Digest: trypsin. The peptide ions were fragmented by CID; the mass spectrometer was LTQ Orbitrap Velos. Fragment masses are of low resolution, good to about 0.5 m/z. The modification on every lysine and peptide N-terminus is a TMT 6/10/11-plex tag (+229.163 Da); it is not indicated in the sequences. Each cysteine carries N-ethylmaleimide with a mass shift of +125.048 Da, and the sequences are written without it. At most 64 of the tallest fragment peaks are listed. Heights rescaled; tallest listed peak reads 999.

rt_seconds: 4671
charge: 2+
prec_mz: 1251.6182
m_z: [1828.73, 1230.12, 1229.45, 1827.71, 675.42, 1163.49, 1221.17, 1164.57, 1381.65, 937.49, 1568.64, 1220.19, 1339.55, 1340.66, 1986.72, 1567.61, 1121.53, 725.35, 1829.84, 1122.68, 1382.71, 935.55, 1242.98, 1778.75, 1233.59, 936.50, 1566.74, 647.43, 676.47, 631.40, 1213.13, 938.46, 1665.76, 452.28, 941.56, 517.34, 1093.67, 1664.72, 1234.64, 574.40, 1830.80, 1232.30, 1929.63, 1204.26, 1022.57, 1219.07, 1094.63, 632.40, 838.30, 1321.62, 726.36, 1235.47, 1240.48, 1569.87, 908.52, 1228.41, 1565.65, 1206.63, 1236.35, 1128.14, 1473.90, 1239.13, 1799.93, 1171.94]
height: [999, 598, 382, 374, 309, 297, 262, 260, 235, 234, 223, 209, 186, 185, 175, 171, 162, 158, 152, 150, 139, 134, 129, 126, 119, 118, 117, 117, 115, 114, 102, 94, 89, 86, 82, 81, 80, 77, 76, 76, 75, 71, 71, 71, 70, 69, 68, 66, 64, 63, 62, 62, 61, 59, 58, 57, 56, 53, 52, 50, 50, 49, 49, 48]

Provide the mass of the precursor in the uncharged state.
2501.222 Da, obtained as 2 × (m/z − 1.00728).

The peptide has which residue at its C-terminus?
Arginine, written R.

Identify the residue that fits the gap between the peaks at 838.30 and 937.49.
The gap equals 99.19 and corresponds to valine (V), which has a residue mass of 99.07.

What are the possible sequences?
SVTGTPYWMSPEVISGEGYGR
Reliability: 0.99

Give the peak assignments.
1827.71 = y16, 675.42 = b5, 1163.49 = y11, 1164.57 = y11 iso1, 1381.65 = y13, 937.49 = y9, 1339.55 = b10, 1340.66 = b10 iso1, 1567.61 = y14, 1121.53 = b8, 725.35 = y7, 1382.71 = y13 iso1, 935.55 = b7, 1233.59 = y12-NH3, 647.43 = a5, 676.47 = b5 iso1, 938.46 = y9 iso1, 1665.76 = b13 iso1, 452.28 = y4, 517.34 = b3, 1664.72 = b13, 574.40 = b4, 838.30 = y8, 1321.62 = b10-H2O, 726.36 = y7 iso1, 1565.65 = b12

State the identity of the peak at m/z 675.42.
m/z 675.42 is b5: the first 5 residues (SVTGT), charge 1+.

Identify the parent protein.
Mitogen-activated protein kinase kinase kinase 2 (Map3k2, Q61083), residues 520 to 540 (shared; other genes: 1).